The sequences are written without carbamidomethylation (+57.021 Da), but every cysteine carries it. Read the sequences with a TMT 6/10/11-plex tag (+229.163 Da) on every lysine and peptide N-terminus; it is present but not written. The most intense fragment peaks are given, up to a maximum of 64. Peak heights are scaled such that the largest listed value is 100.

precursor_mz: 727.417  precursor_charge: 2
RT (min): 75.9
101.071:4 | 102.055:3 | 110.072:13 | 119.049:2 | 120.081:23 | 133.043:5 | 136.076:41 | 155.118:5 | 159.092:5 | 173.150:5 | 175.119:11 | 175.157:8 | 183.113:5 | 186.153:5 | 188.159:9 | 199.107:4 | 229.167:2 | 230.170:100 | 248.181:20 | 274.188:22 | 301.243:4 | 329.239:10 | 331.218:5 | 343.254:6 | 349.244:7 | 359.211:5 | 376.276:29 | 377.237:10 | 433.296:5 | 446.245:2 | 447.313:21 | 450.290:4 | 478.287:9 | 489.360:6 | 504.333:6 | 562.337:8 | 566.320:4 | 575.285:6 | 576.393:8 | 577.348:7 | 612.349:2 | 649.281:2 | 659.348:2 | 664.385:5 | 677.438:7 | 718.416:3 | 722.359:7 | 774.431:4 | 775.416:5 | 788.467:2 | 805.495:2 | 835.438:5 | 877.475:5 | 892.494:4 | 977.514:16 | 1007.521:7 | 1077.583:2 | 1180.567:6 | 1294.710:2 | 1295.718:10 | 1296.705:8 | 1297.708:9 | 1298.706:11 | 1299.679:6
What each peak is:
intact tag	230.170
y1	376.276
Imm-F	120.081
b1	377.237
b2	478.287
y3	562.337
b3	577.348
a1	349.244
y2	433.296
y6	877.475
b6	892.494
a2	450.290
p-H2O²⁺	718.416
y8	1077.583
Proposed peptide: FTVLDSQ(deam)GK (prob. 0.98)
Intensity explained: 37%
Backbone bonds with an ion: 6 of 8
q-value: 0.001
Neutral mass: 1452.819 Da

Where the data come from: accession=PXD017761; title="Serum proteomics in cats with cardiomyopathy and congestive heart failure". Biological source: Felis catus. The study looks for serum protein biomarkers of feline primary cardiomyopathy with congestive heart failure. Serum from cats with cardiomyopathy and congestive heart failure, cats with asymptomatic cardiomyopathy and healthy cats was compared by TMT-based quantitative proteomics. Each run is a TMT sixplex pool of five samples plus a pooled internal standard. Digest: trypsin. These spectra were measured on Q Exactive.